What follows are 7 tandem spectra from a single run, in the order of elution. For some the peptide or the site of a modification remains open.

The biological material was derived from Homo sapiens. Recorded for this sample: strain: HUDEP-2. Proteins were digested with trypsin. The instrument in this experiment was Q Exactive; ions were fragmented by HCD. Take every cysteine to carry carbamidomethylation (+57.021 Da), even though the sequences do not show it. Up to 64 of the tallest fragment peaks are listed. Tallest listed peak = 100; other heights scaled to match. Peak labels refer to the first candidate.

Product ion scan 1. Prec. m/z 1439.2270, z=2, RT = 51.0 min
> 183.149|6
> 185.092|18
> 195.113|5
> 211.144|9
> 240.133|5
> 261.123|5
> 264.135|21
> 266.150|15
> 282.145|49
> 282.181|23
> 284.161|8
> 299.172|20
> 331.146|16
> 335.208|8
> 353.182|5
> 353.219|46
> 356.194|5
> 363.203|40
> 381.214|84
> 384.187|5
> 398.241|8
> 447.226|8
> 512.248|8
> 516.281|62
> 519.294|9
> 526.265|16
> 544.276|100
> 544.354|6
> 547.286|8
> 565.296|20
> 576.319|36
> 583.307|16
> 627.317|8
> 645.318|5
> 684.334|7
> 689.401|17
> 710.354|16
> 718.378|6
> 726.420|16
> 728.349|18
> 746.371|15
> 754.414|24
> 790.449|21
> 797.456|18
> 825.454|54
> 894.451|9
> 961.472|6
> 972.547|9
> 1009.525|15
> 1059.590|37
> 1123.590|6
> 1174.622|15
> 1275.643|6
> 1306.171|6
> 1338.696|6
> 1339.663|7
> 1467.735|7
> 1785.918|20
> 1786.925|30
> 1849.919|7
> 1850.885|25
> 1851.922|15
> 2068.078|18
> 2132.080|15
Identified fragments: 519.294 -> y(4), 576.319 -> y(5) +G, 689.401 -> y(6) +L, 790.449 -> y(7) +T, 1123.590 -> y(10) +SM[Oxidation]V, 1467.735 -> y(13) +QTN[Deamidated], 1850.885 -> y(18), 961.472 -> y(19)²⁺ +A, 2132.080 -> y(21) +PL, 583.307 -> b(6), 746.371 -> b(7) +Y, 1059.590 -> y(10)-CH4SO, 2068.078 -> y(21)-CH4SO, 185.092 -> b(2)-H2O, 282.145 -> b(3)-H2O, 565.296 -> b(6)-H2O, 728.349 -> b(7)-H2O, 1009.525 -> b(10)-H2O, 718.378 -> a(7), 266.150 -> int(PSV-H2O), 282.181 -> int(PLA), 284.161 -> int(PSV), 331.146 -> int(LGC), 381.214 -> int(PPSV), 384.187 -> int(PGSAA), 447.226 -> int(PSVY), 512.248 -> int(PGSAAQ), 544.276 -> int(PPSVY)
Leading candidate: TTPPSVYPLAPGSAAQTN[Deamidated]SM[Oxidation]VTLGCLVK
Estimated probability: 0.85
Calculated mass: 2876.4300 Da; Mass error: +3.3 ppm; Intensity explained: 53%

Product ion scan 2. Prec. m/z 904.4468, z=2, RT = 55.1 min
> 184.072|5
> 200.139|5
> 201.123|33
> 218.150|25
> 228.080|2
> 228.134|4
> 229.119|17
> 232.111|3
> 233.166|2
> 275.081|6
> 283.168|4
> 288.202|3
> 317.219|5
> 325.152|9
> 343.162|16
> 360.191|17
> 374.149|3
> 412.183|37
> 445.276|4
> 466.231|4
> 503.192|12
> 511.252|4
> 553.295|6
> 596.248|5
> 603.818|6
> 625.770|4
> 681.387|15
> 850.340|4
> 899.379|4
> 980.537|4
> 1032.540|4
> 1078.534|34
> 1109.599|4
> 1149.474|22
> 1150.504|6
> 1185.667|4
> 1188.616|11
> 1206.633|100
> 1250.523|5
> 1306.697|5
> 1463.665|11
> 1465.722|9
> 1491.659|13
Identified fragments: 218.150 -> y(2) +AK, 317.219 -> y(3) +V, 445.276 -> y(5) +GA, 1109.599 -> y(11), 1206.633 -> y(12) +P, 603.818 -> y(12)²⁺, 1465.722 -> y(14) +CV, 229.119 -> b(2) +DL, 343.162 -> b(3) +N, 503.192 -> b(4) +C, 850.340 -> b(7) +VPE[Cation:Na], 1149.474 -> b(10) +IAD, 1250.523 -> b(11) +T, 1491.659 -> b(14) +LGA, 200.139 -> y(2)-H2O, 1188.616 -> y(12)-H2O, 325.152 -> b(3)-H2O, 201.123 -> a(2), 228.134 -> int(LN), 275.081 -> int(NC), 374.149 -> int(NCV)
Leading candidate: DLNCVPEIADTLGAVAK, carrying a sodium ion in place of a proton (+21.982 Da) at an undetermined site
Estimated probability: 0.90
Source protein: Protein arginine N-methyltransferase 5 (PRMT5, O14744); Taxon: Homo sapiens

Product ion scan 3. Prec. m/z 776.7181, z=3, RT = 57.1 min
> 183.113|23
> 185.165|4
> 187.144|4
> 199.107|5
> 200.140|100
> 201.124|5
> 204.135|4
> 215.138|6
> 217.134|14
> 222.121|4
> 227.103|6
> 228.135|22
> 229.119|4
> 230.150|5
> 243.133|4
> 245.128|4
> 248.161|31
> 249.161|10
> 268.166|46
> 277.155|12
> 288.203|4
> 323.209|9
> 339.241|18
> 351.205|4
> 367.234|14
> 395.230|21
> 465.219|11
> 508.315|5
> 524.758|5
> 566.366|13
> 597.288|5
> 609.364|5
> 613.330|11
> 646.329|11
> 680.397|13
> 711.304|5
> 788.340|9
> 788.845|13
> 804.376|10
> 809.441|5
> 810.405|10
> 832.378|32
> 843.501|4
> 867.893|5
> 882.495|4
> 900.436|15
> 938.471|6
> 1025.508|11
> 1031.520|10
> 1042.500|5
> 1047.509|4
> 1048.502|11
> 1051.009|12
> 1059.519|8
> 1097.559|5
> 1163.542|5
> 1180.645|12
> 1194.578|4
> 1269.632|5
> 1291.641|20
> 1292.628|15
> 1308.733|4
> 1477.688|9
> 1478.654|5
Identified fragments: 248.161 -> y(2) +TK, 395.230 -> y(3) +F, 508.315 -> y(4) +L, 609.364 -> y(5) +T, 680.397 -> y(6) +A, 809.441 -> y(7) +E, 938.471 -> y(8) +E, 1025.508 -> y(9) +S, 1269.632 -> y(11) +PF, 1477.688 -> y(13) +GE[Cation:Na], 867.893 -> y(15)²⁺ +QE, 1051.009 -> y(19)²⁺, 228.135 -> b(2) +NL, 1059.519 -> b(10), 230.150 -> y(2)-H2O, 1042.500 -> b(10)-NH3, 200.140 -> a(2), 1031.520 -> a(10), 268.166 -> int(LPG), 367.234 -> int(PGLV)
Leading candidate: NLPGLVQEGEPFSEEATLFTK and a sodium ion in place of a proton (+21.982 Da), position not fixed by the fragments
Estimated probability: 0.90
Source protein: Staphylococcal nuclease domain-containing protein 1 (SND1, Q7KZF4); Taxon: Homo sapiens

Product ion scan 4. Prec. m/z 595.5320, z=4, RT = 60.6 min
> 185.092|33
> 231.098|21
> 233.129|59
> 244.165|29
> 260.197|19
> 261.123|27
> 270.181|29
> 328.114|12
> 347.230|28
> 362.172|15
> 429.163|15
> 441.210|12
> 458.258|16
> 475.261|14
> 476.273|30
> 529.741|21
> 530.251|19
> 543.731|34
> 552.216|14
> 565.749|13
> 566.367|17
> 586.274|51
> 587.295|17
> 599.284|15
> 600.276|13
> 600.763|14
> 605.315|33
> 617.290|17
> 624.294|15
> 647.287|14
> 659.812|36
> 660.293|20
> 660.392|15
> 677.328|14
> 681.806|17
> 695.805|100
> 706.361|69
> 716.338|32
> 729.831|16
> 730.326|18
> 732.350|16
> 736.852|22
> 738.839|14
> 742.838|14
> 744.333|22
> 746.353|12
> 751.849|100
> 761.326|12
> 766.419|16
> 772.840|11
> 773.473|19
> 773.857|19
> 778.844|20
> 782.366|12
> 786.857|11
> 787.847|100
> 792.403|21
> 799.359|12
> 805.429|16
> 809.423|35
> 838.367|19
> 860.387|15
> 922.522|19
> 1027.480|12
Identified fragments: 260.197 -> y(2) +IK, 347.230 -> y(3) +S, 476.273 -> y(4) +E, 605.315 -> y(5) +E, 706.361 -> y(6) +T, 805.429 -> y(7) +V, 185.092 -> b(2) +SP, 617.290 -> b(6), 458.258 -> y(4)-H2O, 600.763 -> y(10)-H2O²⁺, 742.838 -> y(13)-H2O²⁺, 599.284 -> b(6)-H2O, 746.353 -> b(7)-H2O, 362.172 -> int(PYT), 677.328 -> int(PPYTAF)
Leading candidate: SPPYTAFLGNLPYDVTEESIK and a calcium ion in place of two protons (+37.947 Da), position not fixed by the fragments
Estimated probability: 0.40

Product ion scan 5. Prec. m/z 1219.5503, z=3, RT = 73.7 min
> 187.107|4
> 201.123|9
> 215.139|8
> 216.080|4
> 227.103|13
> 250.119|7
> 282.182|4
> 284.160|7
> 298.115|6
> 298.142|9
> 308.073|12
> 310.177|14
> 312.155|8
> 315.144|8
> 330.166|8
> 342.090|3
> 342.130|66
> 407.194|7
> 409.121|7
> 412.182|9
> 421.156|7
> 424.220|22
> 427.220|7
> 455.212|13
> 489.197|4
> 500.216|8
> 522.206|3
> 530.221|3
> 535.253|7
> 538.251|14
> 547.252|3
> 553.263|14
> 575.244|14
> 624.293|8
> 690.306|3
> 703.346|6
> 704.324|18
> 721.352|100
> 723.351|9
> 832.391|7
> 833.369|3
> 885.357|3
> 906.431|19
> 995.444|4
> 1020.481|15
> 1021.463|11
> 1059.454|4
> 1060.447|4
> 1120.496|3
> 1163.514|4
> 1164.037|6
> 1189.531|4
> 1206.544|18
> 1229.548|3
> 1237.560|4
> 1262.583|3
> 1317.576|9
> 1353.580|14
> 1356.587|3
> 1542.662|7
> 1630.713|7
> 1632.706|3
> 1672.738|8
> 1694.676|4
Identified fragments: 310.177 -> y(2) +YK, 424.220 -> y(3) +N, 553.263 -> y(4) +E, 624.293 -> y(5) +A, 721.352 -> y(6) +P, 906.431 -> y(8) +GQ, 1020.481 -> y(9) +N, 1206.544 -> y(10) +W, 187.107 -> b(2) +VS, 1059.454 -> b(9), 1353.580 -> b(11) +FF, 1694.676 -> b(14) +PED, 407.194 -> y(3)-NH3, 535.253 -> y(4)-H2O, 703.346 -> y(6)-H2O, 704.324 -> y(6)-NH3, 832.391 -> y(7)-NH3, 1189.531 -> y(10)-NH3, 1317.576 -> y(11)-NH3, 1632.706 -> y(13)-NH3, 282.182 -> b(3)-H2O, 690.306 -> b(6)-H2O, 995.444 -> b(9)-CH4SO, 1630.713 -> b(14)-CH4SO, 201.123 -> int(SL), 215.139 -> int(LT), 227.103 -> int(PE), 298.142 -> int(PAE), 308.073 -> int(CM[Oxidation]), 312.155 -> int(DIT-H2O), 315.144 -> int(WQ), 330.166 -> int(DIT), 342.130 -> int(PED), 409.121 -> int(TCM[Oxidation]), 412.182 -> int(PAEN), 421.156 -> int(CM[Oxidation]I), 455.212 -> int(PEDI), 489.197 -> int(FPED), 522.206 -> int(LTCM[Oxidation]), 575.244 -> int(PAENY)
Leading candidate: VSLTCM[Oxidation]ITDFFPEDITVEWQWNGQPAENYK, carrying a sodium ion in place of a proton (+21.982 Da) at an undetermined site
Estimated probability: 0.40

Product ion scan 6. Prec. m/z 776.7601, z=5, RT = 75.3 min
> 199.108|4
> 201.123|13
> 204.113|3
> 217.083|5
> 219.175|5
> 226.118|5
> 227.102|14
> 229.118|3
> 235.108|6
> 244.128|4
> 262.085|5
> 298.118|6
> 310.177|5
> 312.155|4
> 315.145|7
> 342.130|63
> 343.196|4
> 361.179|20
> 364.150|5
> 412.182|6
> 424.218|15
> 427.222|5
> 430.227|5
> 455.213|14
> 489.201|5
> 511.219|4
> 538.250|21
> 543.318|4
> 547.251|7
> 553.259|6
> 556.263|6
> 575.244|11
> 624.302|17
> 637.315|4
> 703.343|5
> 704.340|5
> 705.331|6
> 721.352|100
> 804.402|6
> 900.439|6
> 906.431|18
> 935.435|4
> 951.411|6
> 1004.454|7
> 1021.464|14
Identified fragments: 310.177 -> y(2) +YK, 424.218 -> y(3) +N, 553.259 -> y(4) +E, 624.302 -> y(5) +A, 721.352 -> y(6) +P, 361.179 -> y(6)²⁺, 906.431 -> y(8) +GQ, 1021.464 -> y(9) +N[Deamidated], 244.128 -> b(2) +DK, 343.196 -> b(3) +V, 430.227 -> b(4) +S, 543.318 -> b(5) +L, 804.402 -> b(7) +TC, 951.411 -> b(8) +M[Oxidation], 703.343 -> y(6)-H2O, 226.118 -> b(2)-H2O, 227.102 -> b(2)-NH3, 705.331 -> b(12)-H2O²⁺, 201.123 -> int(SL), 217.083 -> int(TD), 229.118 -> int(DI), 262.085 -> int(TC), 315.145 -> int(WQ), 342.130 -> int(PED), 364.150 -> int(TDF), 412.182 -> int(PAEN), 455.213 -> int(PEDI), 489.201 -> int(FPED), 511.219 -> int(TDFF), 556.263 -> int(PEDIT), 575.244 -> int(PAENY)
Leading candidate: DKVSLTCM[Oxidation]ITDFFPEDITVEWQWN[Deamidated]GQPAENYK at M+1
Estimated probability: 0.85
Calculated mass: 3877.7491 Da; Intensity explained: 82%

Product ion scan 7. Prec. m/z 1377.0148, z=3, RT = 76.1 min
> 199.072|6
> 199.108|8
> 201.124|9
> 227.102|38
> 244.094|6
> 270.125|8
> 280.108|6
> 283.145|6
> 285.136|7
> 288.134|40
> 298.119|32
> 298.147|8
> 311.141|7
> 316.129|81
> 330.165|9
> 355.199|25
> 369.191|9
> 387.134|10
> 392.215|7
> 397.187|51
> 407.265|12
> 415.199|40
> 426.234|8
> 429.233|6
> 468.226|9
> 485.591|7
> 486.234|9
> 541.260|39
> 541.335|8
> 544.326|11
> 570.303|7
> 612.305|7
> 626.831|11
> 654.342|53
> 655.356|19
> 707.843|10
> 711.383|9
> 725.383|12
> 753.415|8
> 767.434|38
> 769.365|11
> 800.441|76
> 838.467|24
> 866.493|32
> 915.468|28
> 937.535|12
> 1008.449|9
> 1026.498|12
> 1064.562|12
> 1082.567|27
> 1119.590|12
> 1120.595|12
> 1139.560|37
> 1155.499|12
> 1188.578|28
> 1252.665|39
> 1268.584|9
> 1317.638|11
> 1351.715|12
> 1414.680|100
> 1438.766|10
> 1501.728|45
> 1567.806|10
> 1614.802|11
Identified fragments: 407.265 -> y(3) +FLK, 544.326 -> y(4) +H, 800.441 -> y(7) +GAQ, 915.468 -> y(8) +D, 1188.578 -> y(10) +CL, 1317.638 -> y(11) +E, 1414.680 -> y(12) +P, 707.843 -> y(12)²⁺, 1501.728 -> y(13) +S, 1614.802 -> y(14) +L, 316.129 -> b(2) +EW, 415.199 -> b(3) +V, 486.234 -> b(4) +A, 1026.498 -> b(9), 1139.560 -> b(10) +I, 1252.665 -> b(11) +I, 626.831 -> b(11)²⁺, 1351.715 -> b(12) +V, 1438.766 -> b(13) +S, 1567.806 -> b(14) +E, 655.356 -> y(5)-NH3, 392.215 -> y(7)-NH3²⁺, 298.119 -> b(2)-H2O, 397.187 -> b(3)-H2O, 468.226 -> b(4)-H2O, 711.383 -> b(13)-NH3²⁺, 288.134 -> a(2), 199.108 -> int(PE-CO), 201.124 -> int(LS), 227.102 -> int(PE), 244.094 -> int(NE), 285.136 -> int(HF), 330.165 -> int(SEL), 355.199 -> int(PEK), 387.134 -> int(PEC), 426.234 -> int(APEK), 429.233 -> int(IVSE), 541.260 -> int(PEKAD), 654.342 -> int(PEKADI)
Leading candidate: EWVAPEKADIIVSELLGSFADNELSPECLDGAQHFLK at M+1
Estimated probability: 0.90
Other candidates: EWVAPEKADIIVSELLGSFADN[Deamidated]ELSPECLDGAQHFLK [0.10]
A deamidated peptide is hard to tell from a heavier isotope of the unmodified one.
Calculated mass: 4127.0198 Da; Intensity explained: 76%; Source protein: Protein arginine N-methyltransferase 5 (PRMT5, O14744); Taxon: Homo sapiens